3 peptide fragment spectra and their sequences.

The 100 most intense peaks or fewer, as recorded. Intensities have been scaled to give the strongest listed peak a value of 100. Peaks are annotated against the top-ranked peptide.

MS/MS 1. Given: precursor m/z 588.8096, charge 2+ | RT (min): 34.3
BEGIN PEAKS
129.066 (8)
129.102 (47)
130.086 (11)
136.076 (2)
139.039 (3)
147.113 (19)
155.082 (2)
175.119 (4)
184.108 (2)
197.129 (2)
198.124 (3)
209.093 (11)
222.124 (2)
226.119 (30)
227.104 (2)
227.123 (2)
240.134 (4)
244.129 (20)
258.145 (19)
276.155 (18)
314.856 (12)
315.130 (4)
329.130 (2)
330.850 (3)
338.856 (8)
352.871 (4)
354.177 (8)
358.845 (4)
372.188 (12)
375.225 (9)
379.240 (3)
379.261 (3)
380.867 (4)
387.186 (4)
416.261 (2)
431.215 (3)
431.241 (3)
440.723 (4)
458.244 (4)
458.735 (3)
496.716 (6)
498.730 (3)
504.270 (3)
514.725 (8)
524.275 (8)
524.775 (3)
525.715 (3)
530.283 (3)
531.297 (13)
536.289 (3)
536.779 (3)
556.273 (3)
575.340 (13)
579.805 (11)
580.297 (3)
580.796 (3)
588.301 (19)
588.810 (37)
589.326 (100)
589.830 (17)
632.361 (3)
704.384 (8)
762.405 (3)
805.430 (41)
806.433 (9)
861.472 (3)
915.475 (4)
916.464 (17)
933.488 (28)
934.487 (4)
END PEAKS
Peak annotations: 147.113 -> y1, 276.155 -> y2, 375.225 -> y3, 575.340 -> y5, 704.384 -> y6, 805.430 -> y7, 933.488 -> y8, 531.297 -> y9^2+, 244.129 -> b2, 372.188 -> b3, 129.102 -> y1-H2O, 130.086 -> y1-NH3, 258.145 -> y2-H2O, 915.475 -> y8-H2O, 916.464 -> y8-NH3, 458.244 -> y8-H2O^2+, 458.735 -> y8-NH3^2+, 226.119 -> b2-H2O, 227.104 -> b2-NH3, 354.177 -> b3-H2O, 579.805 -> p-H2O^2+, 580.297 -> p-NH3^2+, 588.810 -> p^2+, 431.215 -> int TESL, 227.123 -> b2-H2O M+1, 580.796 -> p-NH3^2+ M+1, 806.433 -> y7 M+1, 934.487 -> y8 M+1
Peptide call: DKQTESLVEK
Match confidence: almost certain
Calculated mass: 1175.6034 Da
Cleavages seen: 8 of 9
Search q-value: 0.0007
Organism: Homo sapiens
Measured neutral mass: 1175.605 Da

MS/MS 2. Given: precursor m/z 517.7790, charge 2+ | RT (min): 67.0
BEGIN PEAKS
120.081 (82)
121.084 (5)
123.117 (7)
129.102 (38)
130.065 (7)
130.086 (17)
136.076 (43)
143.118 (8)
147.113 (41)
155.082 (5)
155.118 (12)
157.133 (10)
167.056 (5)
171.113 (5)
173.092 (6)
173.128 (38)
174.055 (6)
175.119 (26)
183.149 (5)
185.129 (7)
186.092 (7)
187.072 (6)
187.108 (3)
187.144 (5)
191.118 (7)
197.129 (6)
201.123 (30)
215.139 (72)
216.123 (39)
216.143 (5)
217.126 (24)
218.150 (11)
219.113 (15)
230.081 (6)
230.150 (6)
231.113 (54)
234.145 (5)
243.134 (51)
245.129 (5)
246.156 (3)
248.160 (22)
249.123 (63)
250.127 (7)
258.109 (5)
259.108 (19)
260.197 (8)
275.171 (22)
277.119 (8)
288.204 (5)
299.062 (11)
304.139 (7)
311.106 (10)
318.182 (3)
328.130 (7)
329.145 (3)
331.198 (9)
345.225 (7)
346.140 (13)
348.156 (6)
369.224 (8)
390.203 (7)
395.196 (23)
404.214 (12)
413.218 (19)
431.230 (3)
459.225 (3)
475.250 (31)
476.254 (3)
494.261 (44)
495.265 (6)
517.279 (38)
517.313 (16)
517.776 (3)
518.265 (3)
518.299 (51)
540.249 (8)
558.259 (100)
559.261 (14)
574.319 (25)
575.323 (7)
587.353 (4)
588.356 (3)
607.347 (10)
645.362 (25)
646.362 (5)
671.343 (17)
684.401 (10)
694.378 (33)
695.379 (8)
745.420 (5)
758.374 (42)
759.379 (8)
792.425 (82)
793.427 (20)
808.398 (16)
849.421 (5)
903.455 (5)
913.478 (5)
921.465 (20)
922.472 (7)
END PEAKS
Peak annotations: 147.113 -> y1, 218.150 -> y2, 275.171 -> y3, 404.214 -> y4, 475.250 -> y5, 574.319 -> y6, 645.362 -> y7, 792.425 -> y8, 921.465 -> y9, 243.134 -> b2, 390.203 -> b3, 129.102 -> y1-H2O, 130.086 -> y1-NH3, 201.123 -> y2-NH3, 903.455 -> y9-H2O, 215.139 -> a2, 517.776 -> p^2+, 258.109 -> int AEG, 318.182 -> int FAV, 329.145 -> int AEGA, 348.156 -> int EFA, 120.081 -> Imm-F, 121.084 -> Imm-F M+1, 216.143 -> a2 M+1, 476.254 -> y5 M+1, 575.323 -> y6 M+1, 646.362 -> y7 M+1, 793.427 -> y8 M+1, 922.472 -> y9 M+1
Peptide call: IEFAVAEGAK
Match confidence: almost certain
Calculated mass: 1033.5444 Da
Cleavages seen: 9 of 9
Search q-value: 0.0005
Organism: Homo sapiens
Measured neutral mass: 1033.543 Da

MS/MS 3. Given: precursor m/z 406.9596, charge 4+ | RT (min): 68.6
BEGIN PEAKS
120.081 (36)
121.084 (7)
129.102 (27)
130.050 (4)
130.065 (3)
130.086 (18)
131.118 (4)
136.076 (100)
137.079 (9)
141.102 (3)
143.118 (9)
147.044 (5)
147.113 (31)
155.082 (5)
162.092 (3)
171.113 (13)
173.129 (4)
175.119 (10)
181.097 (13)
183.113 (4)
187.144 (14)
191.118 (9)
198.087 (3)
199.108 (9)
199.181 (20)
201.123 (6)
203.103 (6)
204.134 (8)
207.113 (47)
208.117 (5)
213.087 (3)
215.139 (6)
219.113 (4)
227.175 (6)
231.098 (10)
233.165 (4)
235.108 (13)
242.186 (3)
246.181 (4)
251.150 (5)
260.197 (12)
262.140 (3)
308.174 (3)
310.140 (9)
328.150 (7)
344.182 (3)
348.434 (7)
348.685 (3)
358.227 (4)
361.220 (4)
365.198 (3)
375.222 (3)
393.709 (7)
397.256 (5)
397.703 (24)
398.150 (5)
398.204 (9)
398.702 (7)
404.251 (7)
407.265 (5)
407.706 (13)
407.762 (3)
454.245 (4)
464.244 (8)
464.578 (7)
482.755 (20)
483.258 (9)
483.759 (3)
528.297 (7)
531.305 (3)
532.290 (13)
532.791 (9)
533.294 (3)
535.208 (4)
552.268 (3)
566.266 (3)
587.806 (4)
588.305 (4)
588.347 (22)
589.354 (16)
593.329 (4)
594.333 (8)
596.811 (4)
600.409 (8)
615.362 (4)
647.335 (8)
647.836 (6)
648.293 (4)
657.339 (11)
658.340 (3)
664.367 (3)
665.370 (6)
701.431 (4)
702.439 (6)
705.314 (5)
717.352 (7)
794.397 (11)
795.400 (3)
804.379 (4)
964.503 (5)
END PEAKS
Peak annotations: 147.113 -> y1, 260.197 -> y2, 397.256 -> y3, 528.297 -> y4, 657.339 -> y5, 794.397 -> y6, 397.703 -> y6^2+, 454.245 -> y7^2+, 964.503 -> y8, 482.755 -> y8^2+, 532.290 -> y9^2+, 596.811 -> y10^2+, 647.335 -> y11^2+, 464.244 -> y12^3+, 348.434 -> y12^4+, 235.108 -> b2, 129.102 -> y1-H2O, 130.086 -> y1-NH3, 242.186 -> y2-H2O, 587.806 -> y10-H2O^2+, 207.113 -> a2, 143.118 -> int GL-CO, 171.113 -> int GL, 181.097 -> int PT-H2O, 199.108 -> int PT, 203.103 -> int TE-CO, 213.087 -> int TE-H2O, 231.098 -> int TE, 251.150 -> int LH, 308.174 -> int GLH, 310.140 -> int PTE-H2O, 328.150 -> int PTE, 398.150 -> int HEM, 535.208 -> int HEMH, 136.076 -> Imm-Y, 137.079 -> Imm-Y M+1, 208.117 -> a2 M+1, 348.685 -> y12^4+ M+1, 398.204 -> y6^2+ M+1, 398.702 -> y6^2+ M+2, 464.578 -> y12^3+ M+1, 483.258 -> y8^2+ M+1, 483.759 -> y8^2+ M+2, 532.791 -> y9^2+ M+1, 533.294 -> y9^2+ M+2, 588.305 -> y10-H2O^2+ M+1, 647.836 -> y11^2+ M+1, 658.340 -> y5 M+1, 795.400 -> y6 M+1
Peptide call: YAPTEVGLHEMHIK
Match confidence: almost certain
Calculated mass: 1623.8079 Da
Cleavages seen: 12 of 13
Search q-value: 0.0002
Organism: Homo sapiens
Measured neutral mass: 1623.809 Da

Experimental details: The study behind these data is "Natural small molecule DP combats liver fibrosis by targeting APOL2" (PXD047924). The sample under study is from Homo sapiens. Proteolysis was carried out with trypsin. Precursors were fragmented using HCD; instrument: Q Exactive.